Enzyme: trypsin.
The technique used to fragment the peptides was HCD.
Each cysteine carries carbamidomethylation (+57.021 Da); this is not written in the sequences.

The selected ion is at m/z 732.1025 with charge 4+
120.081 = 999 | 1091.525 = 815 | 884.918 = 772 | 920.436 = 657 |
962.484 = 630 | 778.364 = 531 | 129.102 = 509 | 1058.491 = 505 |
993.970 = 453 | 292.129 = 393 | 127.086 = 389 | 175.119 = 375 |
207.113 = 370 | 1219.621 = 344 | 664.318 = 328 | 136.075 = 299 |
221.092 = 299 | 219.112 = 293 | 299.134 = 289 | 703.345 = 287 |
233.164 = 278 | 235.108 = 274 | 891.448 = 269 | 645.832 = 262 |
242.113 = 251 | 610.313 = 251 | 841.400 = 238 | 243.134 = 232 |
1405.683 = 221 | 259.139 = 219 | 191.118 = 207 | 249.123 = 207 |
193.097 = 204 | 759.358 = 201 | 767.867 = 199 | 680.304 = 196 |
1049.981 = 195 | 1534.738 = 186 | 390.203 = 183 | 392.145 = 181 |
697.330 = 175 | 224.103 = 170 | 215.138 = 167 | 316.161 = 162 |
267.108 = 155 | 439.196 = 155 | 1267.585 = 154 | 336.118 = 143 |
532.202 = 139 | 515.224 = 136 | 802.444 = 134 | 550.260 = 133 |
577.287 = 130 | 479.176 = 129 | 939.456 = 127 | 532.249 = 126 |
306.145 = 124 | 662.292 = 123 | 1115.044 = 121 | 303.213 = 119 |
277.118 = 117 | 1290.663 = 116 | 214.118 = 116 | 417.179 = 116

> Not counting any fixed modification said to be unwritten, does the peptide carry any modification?
Yes. Present: carbamylation on the N-terminus.

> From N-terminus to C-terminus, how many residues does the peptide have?
Peptide length = 25 residues.

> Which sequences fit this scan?
(carb)-SKGYAFIEFASFEDAKEALNSCNKR
How sure: near certain, 98%

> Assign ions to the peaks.
175.119 [y1]; 303.213 [y2]; 577.287 [y4]; 664.318 [y5]; 778.364 [y6]; 891.448 [y7]; 962.484 [y8]; 1091.525 [y9]; 1219.621 [y10]; 610.313 [y10++]; 1290.663 [y11]; 645.832 [y11++]; 1405.683 [y12]; 703.345 [y12++]; 1534.738 [y13]; 767.867 [y13++]; 841.400 [y14++]; 884.918 [y15++]; 920.436 [y16++]; 993.970 [y17++]; 1058.491 [y18++]; 259.139 [b2]; 316.161 [b3]; 550.260 [b5]; 697.330 [b6]; 939.456 [b8]; 759.358 [y13-NH3++]; 1049.981 [y18-NH3++]; 242.113 [b2-NH3]; 299.134 [b3-NH3]; 532.249 [b5-H2O]; 680.304 [b6-NH3]; 191.118 [int. AF-CO]; 193.097 [int. GY-CO]; 207.113 [int. YA-CO]; 215.138 [int. IE-CO]; 219.112 [int. AF]; 221.092 [int. GY]; 235.108 [int. YA]; 243.134 [int. IE]; 249.123 [int. EF-CO]; 277.118 [int. EF]; 292.129 [int. GYA]; 306.145 [int. FAS]; 390.203 [int. FIE]; 392.145 [int. FED]; 439.196 [int. GYAF]; 479.176 [int. SFED]; 120.081 [imm. F]; 136.075 [imm. Y]